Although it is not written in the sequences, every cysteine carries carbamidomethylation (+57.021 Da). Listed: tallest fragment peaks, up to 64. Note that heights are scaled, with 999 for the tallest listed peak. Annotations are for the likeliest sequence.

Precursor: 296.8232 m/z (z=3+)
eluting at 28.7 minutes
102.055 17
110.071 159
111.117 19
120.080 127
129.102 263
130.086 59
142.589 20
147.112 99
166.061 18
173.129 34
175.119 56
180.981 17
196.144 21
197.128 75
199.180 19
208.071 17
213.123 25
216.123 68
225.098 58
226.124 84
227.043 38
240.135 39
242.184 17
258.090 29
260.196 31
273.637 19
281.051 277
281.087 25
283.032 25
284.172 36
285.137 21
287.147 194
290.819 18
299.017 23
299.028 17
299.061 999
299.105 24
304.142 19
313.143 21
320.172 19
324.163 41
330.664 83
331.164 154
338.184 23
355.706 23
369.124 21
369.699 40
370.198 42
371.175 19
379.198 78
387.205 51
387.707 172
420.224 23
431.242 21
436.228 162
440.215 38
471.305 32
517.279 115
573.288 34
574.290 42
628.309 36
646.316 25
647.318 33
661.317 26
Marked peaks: 147.112 (y1), 284.172 (y2), 142.589 (y2++), 431.242 (y3), 216.123 (y3++), 273.637 (y4++), 647.318 (y5), 324.163 (y5++), 129.102 (y1-H2O), 130.086 (y1-NH3), 440.215 (b4-H2O), 290.819 (parent-H2O+++), 110.071 (imm. H), 120.080 (imm. F)
ID: QLTDFHK - confident
Modified residues: none
Monoisotopic mass: 887.4501 Da
Share of listed intensity explained: 22%
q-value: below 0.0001
Neutral mass: 887.448 Da

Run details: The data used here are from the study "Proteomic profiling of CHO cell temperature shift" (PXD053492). Material from Cricetulus griseus was analysed. The sample: strain: CHO-K1 (monoclonal antibody producing); material: cells; medium: SFM-II; treatment: temperature shift to 31 °C. The protease used was trypsin. Mass spectrometer: Orbitrap Eclipse. Fragmentation method: HCD.